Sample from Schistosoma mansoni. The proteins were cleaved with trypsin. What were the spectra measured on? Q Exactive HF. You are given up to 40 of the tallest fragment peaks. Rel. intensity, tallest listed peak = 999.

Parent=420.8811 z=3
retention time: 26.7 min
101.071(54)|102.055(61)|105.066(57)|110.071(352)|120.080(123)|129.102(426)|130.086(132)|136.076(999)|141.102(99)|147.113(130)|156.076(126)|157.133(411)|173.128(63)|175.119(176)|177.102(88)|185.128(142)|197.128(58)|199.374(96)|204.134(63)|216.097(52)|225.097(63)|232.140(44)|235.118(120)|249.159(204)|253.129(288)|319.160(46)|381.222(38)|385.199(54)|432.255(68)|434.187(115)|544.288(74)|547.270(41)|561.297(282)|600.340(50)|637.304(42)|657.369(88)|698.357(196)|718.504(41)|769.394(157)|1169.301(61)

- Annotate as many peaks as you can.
  175.119 -> y1 +R, 232.140 -> y2 +G, 432.255 -> y4 +SI, 561.297 -> y5 +E, 698.357 -> y6 +H, 769.394 -> y7 +A, 385.199 -> y7²⁺, 249.159 -> a2, 216.097 -> internal SQ, 101.071 -> imm(Q), 102.055 -> imm(E), 110.071 -> imm(H), 136.076 -> imm(Y)

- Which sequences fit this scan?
  YLSQAHESIGR (confidence 99%)

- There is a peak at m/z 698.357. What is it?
  m/z 698.357 is due to y6, that is, the last 6 residues (HESIGR), charge 1+.